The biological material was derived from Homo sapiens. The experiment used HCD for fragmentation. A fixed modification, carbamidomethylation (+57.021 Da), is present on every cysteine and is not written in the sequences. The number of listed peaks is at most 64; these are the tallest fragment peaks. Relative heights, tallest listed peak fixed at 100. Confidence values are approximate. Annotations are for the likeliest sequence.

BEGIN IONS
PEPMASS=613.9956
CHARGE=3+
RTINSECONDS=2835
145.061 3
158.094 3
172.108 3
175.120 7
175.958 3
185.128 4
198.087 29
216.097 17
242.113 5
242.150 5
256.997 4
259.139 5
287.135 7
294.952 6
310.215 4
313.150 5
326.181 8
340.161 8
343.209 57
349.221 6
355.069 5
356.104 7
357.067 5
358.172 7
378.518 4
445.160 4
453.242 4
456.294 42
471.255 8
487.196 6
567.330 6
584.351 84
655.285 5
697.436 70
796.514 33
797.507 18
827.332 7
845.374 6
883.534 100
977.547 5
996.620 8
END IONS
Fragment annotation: y1-NH3 (158.094), y3++ (172.108), y1 (175.120), int(AL) (185.128), int(LQ) (242.150), y3-NH3 (326.181), y3 (343.209), y6++ (349.221), y4 (456.294), y5-NH3 (567.330), y5 (584.351), y6 (697.436), b8-NH3 (827.332), y8 (883.534), y9 (996.620)
Sequence: [Acetyl]-SAAALCNNLSVLQLPAR [almost certain, 99%]
Elemental formula: C78H134N24O25S
Error: -1.2 ppm
Share of listed intensity explained: 66%
Source protein: WD repeat-containing protein 54 (WDR54, Q9H977)
Location: 13-29
Species: Homo sapiens
Neutral mass: 1838.965 Da